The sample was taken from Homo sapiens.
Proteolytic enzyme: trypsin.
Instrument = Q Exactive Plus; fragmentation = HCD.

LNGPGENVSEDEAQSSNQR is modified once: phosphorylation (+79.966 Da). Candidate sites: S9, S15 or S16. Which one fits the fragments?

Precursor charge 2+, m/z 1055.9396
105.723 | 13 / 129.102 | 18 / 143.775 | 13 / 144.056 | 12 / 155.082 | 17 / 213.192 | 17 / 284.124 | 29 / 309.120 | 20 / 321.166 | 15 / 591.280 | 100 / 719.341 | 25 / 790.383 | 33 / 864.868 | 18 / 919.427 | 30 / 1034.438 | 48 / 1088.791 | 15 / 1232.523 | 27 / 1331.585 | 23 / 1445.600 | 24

Localization to S9 is in line with y(5) at 591.280, y(7) at 790.383 and y(9) at 1034.438; localization to S15 is not. What is seen for y(5) at 591.280, y(7) at 790.383 and y(9) at 1034.438 fits S9 and does not fit S16. Modified at S9: LNGPGENVS(+79.97)EDEAQSSNQR.

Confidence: very high
Annotation: 155.082 = GP internal; 284.124 = PGE internal; 591.280 = y(5); 719.341 = y(6); 790.383 = y(7); 864.868 = y(16)-H3PO4²⁺; 919.427 = y(8); 1034.438 = y(9); 1232.523 = y(11)-H3PO4; 1331.585 = y(12)-H3PO4; 1445.600 = y(13)-H3PO4